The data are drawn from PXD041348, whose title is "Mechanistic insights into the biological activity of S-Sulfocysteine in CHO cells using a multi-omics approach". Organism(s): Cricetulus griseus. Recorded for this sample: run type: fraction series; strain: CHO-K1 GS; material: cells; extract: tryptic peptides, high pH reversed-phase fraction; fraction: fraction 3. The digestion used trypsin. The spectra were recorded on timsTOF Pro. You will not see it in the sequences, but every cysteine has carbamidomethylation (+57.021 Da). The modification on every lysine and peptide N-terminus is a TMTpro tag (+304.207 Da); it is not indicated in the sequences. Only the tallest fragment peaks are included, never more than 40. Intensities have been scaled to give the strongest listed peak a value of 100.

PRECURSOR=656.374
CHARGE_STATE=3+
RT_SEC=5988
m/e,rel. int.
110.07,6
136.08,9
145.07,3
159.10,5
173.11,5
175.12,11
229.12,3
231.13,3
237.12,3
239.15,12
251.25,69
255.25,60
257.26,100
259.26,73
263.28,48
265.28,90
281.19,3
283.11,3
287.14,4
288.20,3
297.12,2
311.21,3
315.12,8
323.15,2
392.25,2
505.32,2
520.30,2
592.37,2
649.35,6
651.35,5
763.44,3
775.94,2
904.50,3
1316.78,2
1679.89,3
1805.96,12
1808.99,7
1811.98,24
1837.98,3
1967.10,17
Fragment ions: 136.08 -> Imm-Y; 175.12 -> y1; 288.20 -> y2; 392.25 -> b1; 592.37 -> b3; 651.35 -> y5; 775.94 -> b8^2; 1316.78 -> b6; 1967.10 -> parent
Possible sequences: {"SLSKYEFSEIR": 0.90}
Modified residues: only the fixed ones
Elemental formula: C77[13C]14H145N17[15N]4O26
Share of listed intensity explained: 9%
Cleavages seen: 6 of 10
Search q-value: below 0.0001
Observed mass: 1966.100 Da